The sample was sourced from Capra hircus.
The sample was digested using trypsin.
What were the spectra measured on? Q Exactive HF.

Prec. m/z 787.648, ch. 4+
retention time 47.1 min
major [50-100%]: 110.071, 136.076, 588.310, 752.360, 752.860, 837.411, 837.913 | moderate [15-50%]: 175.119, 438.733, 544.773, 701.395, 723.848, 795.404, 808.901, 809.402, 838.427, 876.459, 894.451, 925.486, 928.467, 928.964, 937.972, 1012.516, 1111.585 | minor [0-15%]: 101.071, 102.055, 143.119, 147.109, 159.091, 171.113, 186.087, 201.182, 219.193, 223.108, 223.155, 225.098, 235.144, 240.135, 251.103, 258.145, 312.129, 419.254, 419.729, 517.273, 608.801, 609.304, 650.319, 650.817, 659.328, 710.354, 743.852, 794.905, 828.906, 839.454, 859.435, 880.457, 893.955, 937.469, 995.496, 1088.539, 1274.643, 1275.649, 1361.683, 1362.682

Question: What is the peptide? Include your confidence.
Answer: (+304.21)-NWRDPDQTEGLGLSYVSSHIANVER
How sure: 99%

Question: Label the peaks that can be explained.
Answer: imm Q 101.071, imm E 102.055, imm H 110.071, imm Y 136.076, internal-GL-CO 143.119, imm W 159.091, internal-GL 171.113, y1 175.119, internal-AN 186.087, internal-SY-CO 223.108, internal-SH 225.098, internal-GLS-H2O 240.135, internal-SY 251.103, internal-GLS 258.145, internal-SSH 312.129, b1 419.254, y7++ 419.729, b4++ 438.733, y4 517.273, b6++ 544.773, y5 588.310, b7++ 608.801, b7++ M+1 609.304, b8-H2O++ 650.319, b8-NH3++ 650.817, b8++ 659.328, y6 701.395, b9++ 723.848, b10-NH3++ 743.852, b10++ 752.360, b10++ M+1 752.860, b11++ 808.901, b11++ M+1 809.402, b12-NH3++ 828.906, b12++ 837.411, b12++ M+1 837.913, b4-NH3 859.435, b4 876.459, b13++ 893.955, b13++ M+1 894.451, y8 925.486, b14-H2O++ 928.467, b14-NH3++ 928.964, b14++ 937.469, b14++ M+1 937.972, y9-NH3 995.496, y9 1012.516, b6 1088.539, y10 1111.585, y11 1274.643, y11 M+1 1275.649, y12 1361.683, y12 M+1 1362.682

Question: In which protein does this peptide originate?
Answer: Gelsolin (GSN, A0A452FHJ7), residues 398 to 422.

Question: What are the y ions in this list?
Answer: y1, y4, y5, y6, y7, y8, y9, y10, y11 and y12.

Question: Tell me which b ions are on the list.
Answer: b1, b4, b6, b7, b8, b9, b10, b11, b12, b13 and b14.